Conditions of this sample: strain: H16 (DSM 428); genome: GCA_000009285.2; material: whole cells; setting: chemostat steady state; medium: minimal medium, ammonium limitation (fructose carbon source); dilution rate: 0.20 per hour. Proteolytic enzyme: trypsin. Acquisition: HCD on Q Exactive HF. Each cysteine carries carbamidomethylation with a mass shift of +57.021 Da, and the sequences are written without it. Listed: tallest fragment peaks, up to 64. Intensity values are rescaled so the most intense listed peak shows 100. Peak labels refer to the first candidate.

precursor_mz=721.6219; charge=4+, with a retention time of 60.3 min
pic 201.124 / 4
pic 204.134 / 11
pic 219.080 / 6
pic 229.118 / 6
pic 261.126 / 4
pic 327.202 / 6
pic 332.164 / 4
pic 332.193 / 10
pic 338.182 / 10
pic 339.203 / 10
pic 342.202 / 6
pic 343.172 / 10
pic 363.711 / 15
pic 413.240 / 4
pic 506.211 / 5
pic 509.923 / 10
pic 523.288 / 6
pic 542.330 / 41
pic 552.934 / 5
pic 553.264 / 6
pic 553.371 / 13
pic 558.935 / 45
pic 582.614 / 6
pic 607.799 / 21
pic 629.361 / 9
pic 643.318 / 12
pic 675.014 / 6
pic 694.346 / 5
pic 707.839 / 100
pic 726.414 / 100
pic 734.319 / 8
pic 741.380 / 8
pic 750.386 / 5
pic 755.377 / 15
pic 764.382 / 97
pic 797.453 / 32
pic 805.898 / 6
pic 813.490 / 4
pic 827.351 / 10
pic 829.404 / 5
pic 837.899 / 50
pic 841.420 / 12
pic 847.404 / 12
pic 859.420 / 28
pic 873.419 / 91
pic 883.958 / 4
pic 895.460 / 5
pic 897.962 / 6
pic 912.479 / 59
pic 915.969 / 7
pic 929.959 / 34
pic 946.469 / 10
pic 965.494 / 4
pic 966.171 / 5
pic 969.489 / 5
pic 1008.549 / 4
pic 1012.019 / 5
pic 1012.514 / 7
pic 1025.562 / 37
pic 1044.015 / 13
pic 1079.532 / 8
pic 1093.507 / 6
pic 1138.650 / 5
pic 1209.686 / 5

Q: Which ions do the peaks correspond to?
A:
m/z 204.13: y(2)+
m/z 332.19: y(3)+
m/z 542.33: y(5)+
m/z 629.36: y(6)+
m/z 726.41: y(7)+
m/z 363.71: y(7)++
m/z 797.45: y(8)+
m/z 912.48: y(9)+
m/z 1025.56: y(10)+
m/z 1138.65: y(11)+
m/z 1209.69: y(12)+
m/z 343.17: b(3)+
m/z 607.80: b(11)++
m/z 643.32: b(12)++
m/z 707.84: b(13)++
m/z 764.38: b(14)++
m/z 509.92: b(14)+++
m/z 837.90: b(15)++
m/z 558.94: b(15)+++
m/z 873.42: b(16)++
m/z 582.61: b(16)+++
m/z 929.96: b(17)++
m/z 1044.02: b(19)++
m/z 1079.53: b(20)++
m/z 883.96: y(17)-H2O++
m/z 755.38: b(14)-H2O++
m/z 201.12: internal LD-CO
m/z 219.08: internal M[+15.9949]A
m/z 229.12: internal LD
m/z 261.13: internal LM[+15.9949]
m/z 332.16: internal LM[+15.9949]A
m/z 339.20: internal PLQ
m/z 342.20: internal LLD
m/z 413.24: internal ALLD
m/z 523.29: internal PSPLQ

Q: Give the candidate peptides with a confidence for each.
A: RADGRLPEGFDAELM[+15.9949]ALLDAPSPLQGK
Probability: 0.99

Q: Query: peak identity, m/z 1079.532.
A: The identity of the m/z 1079.532 peak is b(20)++: the first 20 residues (RADGRLPEGFDAELMALLDA), charge 2+.

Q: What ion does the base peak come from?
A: m/z: 726.414 | Ion: y(7)+ | Description: the last 7 residues (PSPLQGK), charge 1+

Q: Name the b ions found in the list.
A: b3, b11, b12, b13, b14, b15, b16, b17, b19 and b20.

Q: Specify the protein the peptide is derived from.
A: Transketolase (BJN34_31390, A0A1U9V0B8), residues 333 to 359.